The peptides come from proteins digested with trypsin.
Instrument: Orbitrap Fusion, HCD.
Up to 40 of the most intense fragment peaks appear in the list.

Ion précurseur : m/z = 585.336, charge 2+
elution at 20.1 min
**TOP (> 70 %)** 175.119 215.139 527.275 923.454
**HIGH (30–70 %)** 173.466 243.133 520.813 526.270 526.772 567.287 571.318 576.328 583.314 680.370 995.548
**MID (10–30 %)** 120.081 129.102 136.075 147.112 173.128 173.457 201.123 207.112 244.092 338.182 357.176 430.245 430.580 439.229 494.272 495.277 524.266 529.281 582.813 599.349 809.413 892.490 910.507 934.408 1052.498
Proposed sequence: ELSLRPVAER
Confidence: 0.90
Mods: none
Chemical formula: C50H88N16O16
Matched intensity: 35%
Bond coverage: 4 of 9
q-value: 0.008
Order not shown by the fragments: S3-R5, P6-E9
Peak assignments: 215.139 = a2, 175.119 = y1, 243.133 = b2, 576.328 = precursor-H2O²⁺, 571.318 = y5, 995.548 = b9, 520.813 = y9²⁺, 910.507 = y8-NH3, 599.349 = b5